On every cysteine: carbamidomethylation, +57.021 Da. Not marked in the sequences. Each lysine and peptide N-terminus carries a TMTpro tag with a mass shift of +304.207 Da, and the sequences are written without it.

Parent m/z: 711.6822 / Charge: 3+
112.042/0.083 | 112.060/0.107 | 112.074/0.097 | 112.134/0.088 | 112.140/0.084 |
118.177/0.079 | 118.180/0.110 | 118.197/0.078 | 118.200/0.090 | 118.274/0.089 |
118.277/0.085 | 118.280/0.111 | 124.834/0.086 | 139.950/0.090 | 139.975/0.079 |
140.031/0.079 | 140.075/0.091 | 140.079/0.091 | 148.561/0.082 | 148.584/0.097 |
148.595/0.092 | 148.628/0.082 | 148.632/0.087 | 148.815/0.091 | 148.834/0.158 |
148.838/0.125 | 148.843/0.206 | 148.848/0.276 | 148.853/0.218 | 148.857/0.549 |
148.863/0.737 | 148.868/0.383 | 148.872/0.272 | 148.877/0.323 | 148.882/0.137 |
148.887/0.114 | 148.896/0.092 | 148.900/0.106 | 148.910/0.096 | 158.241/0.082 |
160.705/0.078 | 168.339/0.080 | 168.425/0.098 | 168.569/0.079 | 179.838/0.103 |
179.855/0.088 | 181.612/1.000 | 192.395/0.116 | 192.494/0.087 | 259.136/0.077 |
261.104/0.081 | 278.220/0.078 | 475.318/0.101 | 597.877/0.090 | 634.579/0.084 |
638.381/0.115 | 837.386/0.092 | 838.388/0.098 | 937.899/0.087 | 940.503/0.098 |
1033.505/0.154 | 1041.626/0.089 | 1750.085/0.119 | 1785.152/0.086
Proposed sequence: AVYSTNCPVWEEAFR, 90%
Modified residues: only the fixed ones
Elemental formula: C90[13C]7H142N22[15N]2O28S
Backbone bonds with an ion: 5 of 14
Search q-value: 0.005
Protein match: Extended synaptotagmin-1 (ESYT1, Q9BSJ8)
Residues: 516-530
Species: Homo sapiens
Observed mass: 2132.025 Da
Peak labels:
* 837.386 = y6
* 1033.505 = y8
* 475.318 = b2
* 638.381 = b3
* 940.503 = b6
* 838.388 = y6 isotope

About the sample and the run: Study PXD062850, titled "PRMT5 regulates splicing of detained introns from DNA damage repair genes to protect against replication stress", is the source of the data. Taxon: Homo sapiens. Urea lysis, reduction and alkylation, chloroform-methanol precipitation, LysC/trypsin digestion, TMT labelling, basic pH reversed-phase fractionation (96 concatenated to 24, 12 analysed), LC-MS/MS on Orbitrap Eclipse. Conditions of this sample: material: Merkel cell carcinoma cells. Proteolysis was carried out with trypsin. Recorded with HCD fragmentation (instrument: Orbitrap Eclipse).